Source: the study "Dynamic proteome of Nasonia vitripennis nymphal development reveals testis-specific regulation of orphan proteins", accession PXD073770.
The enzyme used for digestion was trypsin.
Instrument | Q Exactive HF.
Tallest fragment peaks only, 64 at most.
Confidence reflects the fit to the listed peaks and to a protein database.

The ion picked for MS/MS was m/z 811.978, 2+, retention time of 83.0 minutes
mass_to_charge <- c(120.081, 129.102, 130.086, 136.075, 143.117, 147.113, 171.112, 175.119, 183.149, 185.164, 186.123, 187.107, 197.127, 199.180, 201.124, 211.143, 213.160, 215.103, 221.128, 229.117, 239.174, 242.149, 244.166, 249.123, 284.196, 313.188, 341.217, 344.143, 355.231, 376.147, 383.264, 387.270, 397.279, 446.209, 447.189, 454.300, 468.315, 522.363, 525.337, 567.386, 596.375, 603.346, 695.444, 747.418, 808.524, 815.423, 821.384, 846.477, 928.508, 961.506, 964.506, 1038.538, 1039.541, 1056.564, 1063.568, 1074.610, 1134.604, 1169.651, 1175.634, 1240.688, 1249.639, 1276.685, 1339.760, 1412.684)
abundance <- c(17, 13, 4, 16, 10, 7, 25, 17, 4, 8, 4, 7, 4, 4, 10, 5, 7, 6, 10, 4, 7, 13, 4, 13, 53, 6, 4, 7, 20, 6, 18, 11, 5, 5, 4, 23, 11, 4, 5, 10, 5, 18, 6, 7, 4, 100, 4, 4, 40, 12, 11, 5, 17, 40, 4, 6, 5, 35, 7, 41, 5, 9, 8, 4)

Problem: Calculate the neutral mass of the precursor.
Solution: 1621.941 Da, calculated as (m/z − 1.00728) × 2.

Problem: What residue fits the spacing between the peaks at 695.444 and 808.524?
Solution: It works out to 113.080, which fits leucine or isoleucine (L/I) (residue mass 113.084).

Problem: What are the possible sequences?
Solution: AVLVALQLPDTDLVR
Confidence: near certain

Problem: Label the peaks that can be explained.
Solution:
- 143.117: a2
- 171.112: b2
- 175.119: y1
- 183.149: int LP-CO
- 185.164: int VL-CO
- 201.124: int DL-CO
- 211.143: int LP
- 213.160: int VL
- 229.117: int DL
- 242.149: int LQ
- 284.196: b3
- 313.188: int ALQ
- 355.231: int LQL
- 383.264: b4
- 387.270: y3
- 397.279: int LVAL
- 454.300: b5
- 567.386: b6
- 603.346: y5
- 695.444: b7
- 808.524: b8
- 815.423: y7
- 928.508: y8
- 1039.541: y9-NH3
- 1056.564: y9
- 1169.651: y10
- 1240.688: y11
- 1339.760: y12

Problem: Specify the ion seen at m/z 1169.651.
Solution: m/z 1169.651 is assigned as y10, that is, the last 10 residues (LQLPDTDLVR), charge 1+.

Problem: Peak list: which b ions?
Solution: b2, b3, b4, b5, b6, b7 and b8.

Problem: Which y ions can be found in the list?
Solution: y1, y3, y5, y7, y8, y9, y10, y11 and y12.

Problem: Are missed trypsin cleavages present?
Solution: Count: 0.